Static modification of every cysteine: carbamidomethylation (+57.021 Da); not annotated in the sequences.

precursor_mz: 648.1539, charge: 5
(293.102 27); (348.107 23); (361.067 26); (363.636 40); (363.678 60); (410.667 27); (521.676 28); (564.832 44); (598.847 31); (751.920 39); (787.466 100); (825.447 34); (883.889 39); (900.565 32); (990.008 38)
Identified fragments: 564.832 (y10^2); 751.920 (y13^2); 787.466 (y7); 900.565 (y8); 990.008 (b18-17^2)
Top hit: VSPWHDIPLTLGDGVFNFIVEIPKESKAK
Chance of being right: 60%
Neutral mass: 3235.733 Da

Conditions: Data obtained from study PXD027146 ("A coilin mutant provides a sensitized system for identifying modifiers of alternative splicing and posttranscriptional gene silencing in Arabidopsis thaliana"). The material is from Arabidopsis thaliana. Conditions of this sample: strain: Col-0; material: seedlings; time: 2 weeks old. The proteins had been digested by trypsin. Measured on Q Exactive (HCD).